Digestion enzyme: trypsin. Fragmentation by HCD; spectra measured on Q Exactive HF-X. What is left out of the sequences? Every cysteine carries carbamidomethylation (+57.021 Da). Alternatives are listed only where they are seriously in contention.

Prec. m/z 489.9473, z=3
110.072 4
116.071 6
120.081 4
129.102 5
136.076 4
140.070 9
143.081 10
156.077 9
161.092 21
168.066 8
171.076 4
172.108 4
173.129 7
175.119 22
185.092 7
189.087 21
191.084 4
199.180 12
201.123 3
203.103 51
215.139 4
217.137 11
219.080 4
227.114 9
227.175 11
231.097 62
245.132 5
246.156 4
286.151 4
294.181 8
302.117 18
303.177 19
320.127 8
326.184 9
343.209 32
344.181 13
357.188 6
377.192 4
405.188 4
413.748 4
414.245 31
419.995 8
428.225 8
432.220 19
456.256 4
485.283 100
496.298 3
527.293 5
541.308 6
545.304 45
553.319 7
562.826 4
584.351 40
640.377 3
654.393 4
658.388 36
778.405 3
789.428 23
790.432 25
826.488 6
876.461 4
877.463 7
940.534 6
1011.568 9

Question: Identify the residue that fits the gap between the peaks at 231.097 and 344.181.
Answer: Subtraction gives 113.084, which matches the residue mass of leucine or isoleucine (L/I) (113.084).

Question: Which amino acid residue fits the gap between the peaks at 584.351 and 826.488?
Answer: The match is lysine (K) with a diglycine remnant of ubiquitin: gap 242.137, residue mass 242.138.

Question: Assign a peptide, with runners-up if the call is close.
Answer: TEILANK[GG]VAAPAR, confident, 99%

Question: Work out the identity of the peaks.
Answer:
175.119,y1 +R
246.156,y2 +A
343.209,y3 +P
172.108,y3++
414.245,y4 +A
485.283,y5 +A
584.351,y6 +V
826.488,y7 +K[GG]
413.748,y7++
940.534,y8 +N
1011.568,y9 +A
562.826,y10++ +L
231.097,b2 +TE
344.181,b3 +I
326.184,y3-NH3
203.103,a2
143.081,int(AA)
199.180,int(IL-CO)
227.175,int(IL)
357.188,int(NK[GG])
428.225,int(ANK[GG])
456.256,int(NK[GG]V)
527.293,int(ANK[GG]V)
541.308,int(LANK[GG])
Likely also present: TSMLLEQR, 2+, precursor 489.26. Ions: b2 189.087, y2 303.177, b3 320.127, y3 432.220, y4 545.304, y5 658.388, y6 789.428, y7 876.461